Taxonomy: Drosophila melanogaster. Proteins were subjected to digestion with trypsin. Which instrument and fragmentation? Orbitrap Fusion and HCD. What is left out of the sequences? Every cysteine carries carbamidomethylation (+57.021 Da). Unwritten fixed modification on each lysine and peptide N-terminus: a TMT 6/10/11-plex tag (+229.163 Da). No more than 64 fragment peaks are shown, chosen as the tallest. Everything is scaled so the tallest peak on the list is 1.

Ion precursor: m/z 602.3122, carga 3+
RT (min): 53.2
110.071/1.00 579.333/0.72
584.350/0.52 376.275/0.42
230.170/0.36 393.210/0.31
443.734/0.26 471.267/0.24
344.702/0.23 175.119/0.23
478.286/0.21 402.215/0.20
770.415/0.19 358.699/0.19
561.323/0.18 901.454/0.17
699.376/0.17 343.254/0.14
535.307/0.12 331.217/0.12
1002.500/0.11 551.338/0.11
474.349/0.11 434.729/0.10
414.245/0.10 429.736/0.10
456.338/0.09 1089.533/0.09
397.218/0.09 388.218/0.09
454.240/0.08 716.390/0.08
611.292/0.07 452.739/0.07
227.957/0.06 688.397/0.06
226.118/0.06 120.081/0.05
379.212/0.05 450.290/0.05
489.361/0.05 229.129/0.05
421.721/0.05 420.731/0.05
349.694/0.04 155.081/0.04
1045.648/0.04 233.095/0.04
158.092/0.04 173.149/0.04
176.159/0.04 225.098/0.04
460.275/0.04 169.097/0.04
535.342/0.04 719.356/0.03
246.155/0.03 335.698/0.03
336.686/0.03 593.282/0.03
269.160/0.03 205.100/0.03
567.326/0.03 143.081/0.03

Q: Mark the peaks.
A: y1 +R = 175.119, y2 +A = 246.155, y4 +PA = 414.245, y5 +G = 471.267, y6 +I = 584.350, y7 +D = 699.376, y8 +A = 770.415, y9 +M = 901.454, y10 +T = 1002.500, y11 +S = 1089.533, b1 +T = 331.217, b2 +F = 478.286, b3 +T = 579.333, b4 +H = 716.390, b4^2 = 358.699, b5^2 +S = 402.215, b6^2 +T = 452.739, b9^2 +MAD = 611.292, y1-NH3 = 158.092, y2-NH3 = 229.129, y4-NH3 = 397.218, y5-NH3 = 454.240, y6-NH3 = 567.326, b2-H2O = 460.275, b3-H2O = 561.323, b4-H2O^2 = 349.694, b5-H2O^2 = 393.210, b6-H2O^2 = 443.734, a2 = 450.290, a3 = 551.338, a4 = 688.397, int AA = 143.081, int GP = 155.081, int PA = 169.097, int TM-CO = 205.100, int HS = 225.098, int GPA = 226.118, int TM = 233.095, Imm-H = 110.071, Imm-F = 120.081, cleaved tag = 230.170

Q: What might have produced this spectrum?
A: TFTHSTMADIGPAAR
Estimated probability: 0.99

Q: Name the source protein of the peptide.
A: Probable aminoacyl tRNA synthase complex-interacting multifunctional protein 2 (AIMP2, Q9VUR3), residues 169 to 183 (other genes whose proteins hold it: 2).

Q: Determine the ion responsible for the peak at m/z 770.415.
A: The peak at m/z 770.415 is assigned to y8, which represents the last 8 residues (ADIGPAAR), charge 1+.

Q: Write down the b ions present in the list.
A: b1, b2, b3, b4, b5, b6 and b9.